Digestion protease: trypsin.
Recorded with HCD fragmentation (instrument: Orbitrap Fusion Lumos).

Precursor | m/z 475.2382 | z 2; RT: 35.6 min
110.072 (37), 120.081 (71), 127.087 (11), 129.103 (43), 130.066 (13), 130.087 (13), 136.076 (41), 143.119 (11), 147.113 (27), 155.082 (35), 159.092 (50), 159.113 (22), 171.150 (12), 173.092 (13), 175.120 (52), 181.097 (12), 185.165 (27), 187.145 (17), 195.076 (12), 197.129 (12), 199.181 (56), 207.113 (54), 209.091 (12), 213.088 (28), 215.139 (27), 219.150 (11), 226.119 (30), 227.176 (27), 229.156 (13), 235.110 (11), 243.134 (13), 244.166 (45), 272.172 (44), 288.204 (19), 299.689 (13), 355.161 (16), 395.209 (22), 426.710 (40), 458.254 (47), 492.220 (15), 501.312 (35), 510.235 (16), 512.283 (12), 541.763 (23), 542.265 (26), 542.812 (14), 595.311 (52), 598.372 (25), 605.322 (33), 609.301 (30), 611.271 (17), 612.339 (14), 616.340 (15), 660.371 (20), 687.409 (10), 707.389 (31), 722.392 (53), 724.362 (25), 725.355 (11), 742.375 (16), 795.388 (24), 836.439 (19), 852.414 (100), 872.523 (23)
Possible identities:
* PGAEHWPR	almost certain
Modified residues: none
Monoisotopic mass: 948.4566 Da
Precursor mass error: +5.5 ppm
Specificity: one end was not made by the enzyme
Peak annotations:
110.072 37 H immonium
120.081 71 ?
127.087 11 a2
129.103 43 ?
130.066 13 ?
130.087 13 ?
136.076 41 ?
143.119 11 ?
147.113 27 ?
155.082 35 b2
159.092 50 W immonium
159.113 22 ?
171.150 12 ?
173.092 13 ?
175.120 52 y1
181.097 12 ?
185.165 27 ?
187.145 17 ?
195.076 12 ?
197.129 12 ?
199.181 56 ?
207.113 54 ?
209.091 12 ?
213.088 28 ?
215.139 27 ?
219.150 11 ?
226.119 30 b3
227.176 27 ?
229.156 13 ?
235.110 11 ?
243.134 13 ?
244.166 45 ?
272.172 44 y2
288.204 19 ?
299.689 13 ?
355.161 16 b4
395.209 22 ?
426.710 40 y7++
458.254 47 y3
492.220 15 b5
501.312 35 ?
510.235 16 ?
512.283 12 ?
541.763 23 ?
542.265 26 ?
542.812 14 ?
595.311 52 y4
598.372 25 ?
605.322 33 ?
609.301 30 ?
611.271 17 ?
612.339 14 ?
616.340 15 ?
660.371 20 ?
687.409 10 ?
707.389 31 ?
722.392 53 ?
724.362 25 y5
725.355 11 ?
742.375 16 ?
795.388 24 y6
836.439 19 ?
852.414 100 y7
872.523 23 ?